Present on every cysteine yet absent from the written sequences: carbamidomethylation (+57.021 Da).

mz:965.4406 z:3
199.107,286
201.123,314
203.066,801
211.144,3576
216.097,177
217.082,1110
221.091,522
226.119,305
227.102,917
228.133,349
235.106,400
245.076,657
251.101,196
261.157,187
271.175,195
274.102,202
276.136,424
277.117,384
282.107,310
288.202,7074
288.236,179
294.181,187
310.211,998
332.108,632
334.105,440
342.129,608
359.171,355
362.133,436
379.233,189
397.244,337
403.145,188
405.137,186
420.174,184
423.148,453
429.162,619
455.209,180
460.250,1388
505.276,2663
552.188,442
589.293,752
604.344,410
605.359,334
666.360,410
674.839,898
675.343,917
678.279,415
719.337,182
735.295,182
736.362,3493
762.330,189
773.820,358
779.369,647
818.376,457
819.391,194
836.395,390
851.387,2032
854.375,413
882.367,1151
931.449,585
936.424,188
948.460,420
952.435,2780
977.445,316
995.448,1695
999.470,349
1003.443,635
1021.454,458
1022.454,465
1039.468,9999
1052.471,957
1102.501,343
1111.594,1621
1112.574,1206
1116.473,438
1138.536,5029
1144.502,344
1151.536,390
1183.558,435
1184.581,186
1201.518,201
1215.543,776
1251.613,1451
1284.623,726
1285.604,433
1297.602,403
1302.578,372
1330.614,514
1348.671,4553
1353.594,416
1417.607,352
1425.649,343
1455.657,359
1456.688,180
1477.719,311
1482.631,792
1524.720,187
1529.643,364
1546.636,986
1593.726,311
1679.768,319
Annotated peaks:
199.107 int EP-CO
203.066 int SD
211.144 int PL
217.082 b2
221.091 int GY
227.102 int EP
245.076 int DE
251.101 int YS
261.157 int FL
271.175 y2-NH3
274.102 b3
276.136 int M[Oxidation]K
277.117 int FE
288.202 y2
310.211 int PLV
332.108 int SDE
334.105 int GEM[Oxidation]
342.129 int DEP
397.244 int PLVS
403.145 b4
423.148 int GYSD
429.162 int SDEP
455.209 int DEPL
460.250 y4
589.293 y5
674.839 y12^2
675.343 y12^2 13C
678.279 b6
719.337 y6-NH3
735.295 b7
736.362 y6
773.820 b14^2
851.387 y7
854.375 a8
882.367 b8
931.449 b9-CH4SO
936.424 y25^3
952.435 y8
977.445 b9-H2O
995.448 b9
1021.454 y9-H2O
1022.454 b19^2
1039.468 y9
1052.471 b10
1138.536 y10
1144.502 b21-H2O^2
1151.536 b11-CH4SO
1215.543 b11
1251.613 y11
1330.614 y24-H2O^2
1348.671 y12
1353.594 b13-CH4SO
1477.719 y13
1482.631 b14-CH4SO
1546.636 b14
1679.768 y15
Possible identities:
1. SEGEM[Oxidation]KGFLGYSDEPLVSTDFEGDLR (0.99)
PTMs: oxidation on M5 | Molecular formula: C125H188N30O47S | Precursor error: +1.2 ppm | Explained intensity: 77% | Bond coverage: 21 of 25 | Protein: Glyceraldehyde-3-phosphate dehydrogenase (GapC1, Q9M7R4) | Residues: 305-330 | Protein's organism: Phaeodactylum tricornutum | Precursor neutral mass: 2893.300 Da | Order taken from the database: M5-K6, S12-D13, G23-D24, L25-R26

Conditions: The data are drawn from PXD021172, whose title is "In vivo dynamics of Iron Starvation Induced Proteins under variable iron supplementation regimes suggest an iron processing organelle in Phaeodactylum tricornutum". Organism of origin: Phaeodactylum tricornutum. Sample details: material: cells. The peptides result from digestion with trypsin. Instrument = Q Exactive Plus.